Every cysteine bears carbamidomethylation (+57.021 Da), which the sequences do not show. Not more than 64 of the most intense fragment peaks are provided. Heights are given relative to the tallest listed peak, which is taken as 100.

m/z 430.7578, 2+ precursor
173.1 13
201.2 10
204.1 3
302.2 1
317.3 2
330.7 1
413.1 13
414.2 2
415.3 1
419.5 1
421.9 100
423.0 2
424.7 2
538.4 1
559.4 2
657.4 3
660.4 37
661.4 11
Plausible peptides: {"SLTELIGK": "high"}
PTMs: none | Molecular formula: C38H69N9O13 | Intensity explained: 96% | Cleavages seen: 4 of 7 | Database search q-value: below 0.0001 | Measured neutral mass: 859.501 Da | Stretches of unproven order: S1-L2, E4-L5, G7-K8
Ions assigned: 204.1 [y2+ +GK] | 317.3 [y3+ +I] | 559.4 [y5+ +EL] | 660.4 [y6+ +T] | 201.2 [b2+ +SL] | 302.2 [b3+ +T] | 657.4 [b6+ +ELI] | 413.1 [b4-H2O+] | 173.1 [a2+] | 421.9 [parent-H2O++] | 414.2 [b4-H2O+ M+1] | 661.4 [y6+ M+1]

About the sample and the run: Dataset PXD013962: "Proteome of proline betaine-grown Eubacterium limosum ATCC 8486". The sample was taken from Eubacterium limosum. Conditions of this sample: strain: ATCC 8486; material: cells; medium: defined medium with 50 mM proline betaine; treatment: growth substrate proline betaine. Proteins were proteolysed with trypsin. The instrument was Orbitrap Fusion. The fragment scans are low resolution (about ±0.5 m/z).